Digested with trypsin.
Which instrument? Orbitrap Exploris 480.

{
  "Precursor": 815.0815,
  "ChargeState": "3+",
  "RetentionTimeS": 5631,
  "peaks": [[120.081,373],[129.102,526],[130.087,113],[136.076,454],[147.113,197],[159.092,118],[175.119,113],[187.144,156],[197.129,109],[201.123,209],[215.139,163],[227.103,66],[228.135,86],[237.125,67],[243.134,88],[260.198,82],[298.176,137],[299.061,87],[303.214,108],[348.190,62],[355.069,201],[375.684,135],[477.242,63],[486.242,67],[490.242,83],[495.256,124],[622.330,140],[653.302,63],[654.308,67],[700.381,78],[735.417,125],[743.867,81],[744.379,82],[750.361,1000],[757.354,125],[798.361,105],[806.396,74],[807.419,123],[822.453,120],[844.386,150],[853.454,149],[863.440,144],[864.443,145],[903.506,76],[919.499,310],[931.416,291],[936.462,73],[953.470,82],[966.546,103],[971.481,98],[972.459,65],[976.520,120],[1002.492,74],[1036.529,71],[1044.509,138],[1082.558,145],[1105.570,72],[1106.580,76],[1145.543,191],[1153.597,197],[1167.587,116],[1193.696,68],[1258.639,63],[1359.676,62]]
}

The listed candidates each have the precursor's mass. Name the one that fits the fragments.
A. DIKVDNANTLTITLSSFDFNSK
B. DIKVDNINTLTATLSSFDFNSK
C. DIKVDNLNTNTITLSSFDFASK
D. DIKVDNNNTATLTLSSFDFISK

A, sequence DIKVDNANTLTITLSSFDFNSK.

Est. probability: 99%
Peaks accounted for: 120.081: F immonium | 129.102: y1-18 | 130.087: y1-17 | 147.113: y1 | 201.123: a2 | 348.190: y3 | 477.242: y4-18 | 486.242: b9(2+) | 495.256: y4 | 700.381: b13(2+) | 757.354: y6 | 844.386: y7 | 931.416: y8 | 953.470: b9-18 | 971.481: b9 | 1044.509: y9 | 1105.570: b20(2+) | 1145.543: y10 | 1167.587: b11-18 | 1258.639: y11 | 1359.676: y12
Looks chimeric with: FHLVDAGLLINVAYPSFLGDKR [z=3] - 175.119: y1 | 303.214: y2 | 735.417: y6 | 822.453: y7 | 853.454: b8 | 919.499: y8 | 966.546: b9 | 1153.597: y10